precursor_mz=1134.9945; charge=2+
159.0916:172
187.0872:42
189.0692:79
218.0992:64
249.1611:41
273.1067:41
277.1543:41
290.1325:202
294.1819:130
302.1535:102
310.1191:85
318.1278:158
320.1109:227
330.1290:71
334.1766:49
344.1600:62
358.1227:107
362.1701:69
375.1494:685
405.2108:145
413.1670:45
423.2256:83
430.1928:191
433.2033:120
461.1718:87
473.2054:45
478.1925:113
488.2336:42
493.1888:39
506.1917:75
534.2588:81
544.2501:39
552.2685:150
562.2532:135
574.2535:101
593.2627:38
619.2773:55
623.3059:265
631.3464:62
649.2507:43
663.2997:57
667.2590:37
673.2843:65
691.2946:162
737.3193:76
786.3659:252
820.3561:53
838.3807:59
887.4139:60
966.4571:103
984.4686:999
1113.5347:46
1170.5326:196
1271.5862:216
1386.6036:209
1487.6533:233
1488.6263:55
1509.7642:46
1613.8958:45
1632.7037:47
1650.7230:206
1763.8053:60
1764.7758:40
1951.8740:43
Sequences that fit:
#1 WMGMIYTDTGEPTYAEEFK (99%)
Modifications: none
Monoisotopic mass: 2267.9755 Da
Precursor error: -0.5 ppm
Matched intensity: 76%
Protein: Immunoglobulin heavy variable 9-1 (Ighv9-1, A0A0B4J1P3)
Residues: 66-84
Protein's organism: Mus musculus
Peak identities:
m/z 159.0916: W immonium
m/z 189.0692: int. MG
m/z 277.1543: y2-NH3
m/z 290.1325: a2
m/z 294.1819: y2
m/z 302.1535: int. GMI
m/z 318.1278: b2
m/z 320.1109: int. MGM
m/z 330.1290: int. AEE
m/z 344.1600: int. PTY-H2O
m/z 362.1701: int. PTY
m/z 375.1494: b3
m/z 405.2108: y3-H2O
m/z 423.2256: y3
m/z 478.1925: a4
m/z 506.1917: b4
m/z 534.2588: y4-H2O
m/z 552.2685: y4
m/z 562.2532: int. PTYAE
m/z 619.2773: b5
m/z 623.3059: y5
m/z 691.2946: int. PTYAEE
m/z 786.3659: y6
m/z 887.4139: y7
m/z 966.4571: y8-H2O
m/z 984.4686: y8
m/z 1170.5326: y10
m/z 1271.5862: y11
m/z 1386.6036: y12
m/z 1487.6533: y13
m/z 1632.7037: y14-H2O
m/z 1650.7230: y14
m/z 1763.8053: y15
m/z 1951.8740: y17

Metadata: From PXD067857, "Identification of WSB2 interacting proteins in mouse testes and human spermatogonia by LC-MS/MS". Species in the dataset: Homo sapiens and Mus musculus. Sample details: material: testis lysate; treatment: control IgG pull-down. The enzyme used for digestion was trypsin. The mass spectrometer used for acquisition was Orbitrap Fusion Lumos. Charge deconvolution was applied to those fragments whose charge was readable.